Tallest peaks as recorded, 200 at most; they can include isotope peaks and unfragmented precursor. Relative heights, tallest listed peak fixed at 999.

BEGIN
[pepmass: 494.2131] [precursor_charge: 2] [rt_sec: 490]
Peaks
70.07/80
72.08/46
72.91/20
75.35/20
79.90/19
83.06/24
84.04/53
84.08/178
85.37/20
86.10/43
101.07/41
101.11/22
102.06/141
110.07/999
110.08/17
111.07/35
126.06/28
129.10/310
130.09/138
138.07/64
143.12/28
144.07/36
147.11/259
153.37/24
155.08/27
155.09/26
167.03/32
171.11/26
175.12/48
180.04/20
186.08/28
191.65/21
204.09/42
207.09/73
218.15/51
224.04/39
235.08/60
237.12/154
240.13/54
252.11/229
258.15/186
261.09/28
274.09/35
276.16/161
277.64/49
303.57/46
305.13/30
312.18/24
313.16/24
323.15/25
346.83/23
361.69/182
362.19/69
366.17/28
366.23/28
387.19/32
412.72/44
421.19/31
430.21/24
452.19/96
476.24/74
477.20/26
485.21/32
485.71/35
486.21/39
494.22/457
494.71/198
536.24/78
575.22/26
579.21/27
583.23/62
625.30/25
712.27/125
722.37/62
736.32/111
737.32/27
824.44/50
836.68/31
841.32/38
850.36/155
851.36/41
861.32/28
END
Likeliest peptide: HNAEMEEK, probability 99%
Calculated monoisotopic mass: 986.4127 Da | Bonds covered: 7 of 7 | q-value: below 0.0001 | Observed mass: 986.412 Da | Residues whose order the peaks leave open: none
Fragment assignments:
- 84.04: immonium E-H2O
- 84.08: immonium K-NH3
- 101.11: immonium K
- 102.06: immonium E
- 110.07: immonium H
- 111.07: immonium H M+1
- 129.10: y1-H2O
- 130.09: y1-NH3
- 147.11: y1
- 235.08: b2-NH3
- 252.11: b2
- 258.15: y2-H2O
- 261.09: int. EM
- 276.16: y2
- 305.13: b3-H2O
- 323.15: b3
- 387.19: y3-H2O
- 452.19: b4
- 485.21: prec-H2O²⁺
- 485.71: prec-H2O²⁺ M+1
- 486.21: prec-H2O²⁺ M+2
- 536.24: y4
- 583.23: b5
- 712.27: b6
- 736.32: y6
- 737.32: y6 M+1
- 841.32: b7
- 850.36: y7

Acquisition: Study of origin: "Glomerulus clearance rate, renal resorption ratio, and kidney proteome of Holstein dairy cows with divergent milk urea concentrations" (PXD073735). Origin (species): Bos taurus. The protease used was trypsin. The instrument in this experiment was Q Exactive HF.